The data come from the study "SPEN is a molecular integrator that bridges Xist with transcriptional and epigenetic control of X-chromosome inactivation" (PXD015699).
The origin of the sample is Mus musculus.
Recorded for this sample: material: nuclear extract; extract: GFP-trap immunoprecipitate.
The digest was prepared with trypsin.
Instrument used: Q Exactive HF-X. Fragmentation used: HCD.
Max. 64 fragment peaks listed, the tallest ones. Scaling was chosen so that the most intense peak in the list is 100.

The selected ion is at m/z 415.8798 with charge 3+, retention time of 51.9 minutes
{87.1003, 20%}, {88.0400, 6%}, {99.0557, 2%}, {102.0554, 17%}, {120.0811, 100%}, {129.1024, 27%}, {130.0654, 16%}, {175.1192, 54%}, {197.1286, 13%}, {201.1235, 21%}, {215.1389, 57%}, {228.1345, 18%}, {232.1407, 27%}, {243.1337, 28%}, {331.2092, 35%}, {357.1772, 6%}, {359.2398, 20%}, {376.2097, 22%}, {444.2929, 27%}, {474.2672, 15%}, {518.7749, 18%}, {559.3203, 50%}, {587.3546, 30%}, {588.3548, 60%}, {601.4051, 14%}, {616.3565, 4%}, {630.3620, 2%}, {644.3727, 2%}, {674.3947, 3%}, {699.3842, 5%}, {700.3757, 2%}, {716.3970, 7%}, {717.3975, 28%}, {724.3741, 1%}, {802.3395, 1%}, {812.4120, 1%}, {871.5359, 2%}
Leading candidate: VQENCIDLVGR
Reliability: very strong
PTMs: none
Calculated monoisotopic mass: 1244.6183 Da
Bonds covered: 7 of 10
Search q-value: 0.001
Taxon: Mus musculus
Measured neutral mass: 1244.618 Da
Stretches of unproven order: V1-Q2, N4-I6
Fragment matches:
{87.1003, 20%} [unassigned], {88.0400, 6%} [imm. D], {99.0557, 2%} [unassigned], {102.0554, 17%} [imm. E], {120.0811, 100%} [unassigned], {129.1024, 27%} [unassigned], {130.0654, 16%} [unassigned], {175.1192, 54%} [y1], {197.1286, 13%} [unassigned], {201.1235, 21%} [unassigned], {215.1389, 57%} [unassigned], {228.1345, 18%} [b2], {232.1407, 27%} [y2], {243.1337, 28%} [unassigned], {331.2092, 35%} [y3], {357.1772, 6%} [b3], {359.2398, 20%} [unassigned], {376.2097, 22%} [unassigned], {444.2929, 27%} [y4], {474.2672, 15%} [unassigned], {518.7749, 18%} [unassigned], {559.3203, 50%} [y5], {587.3546, 30%} [unassigned], {588.3548, 60%} [unassigned], {601.4051, 14%} [unassigned], {616.3565, 4%} [unassigned], {630.3620, 2%} [unassigned], {644.3727, 2%} [unassigned], {674.3947, 3%} [unassigned], {699.3842, 5%} [unassigned], {700.3757, 2%} [unassigned], {716.3970, 7%} [unassigned], {717.3975, 28%} [unassigned], {724.3741, 1%} [unassigned], {802.3395, 1%} [b7], {812.4120, 1%} [unassigned], {871.5359, 2%} [unassigned]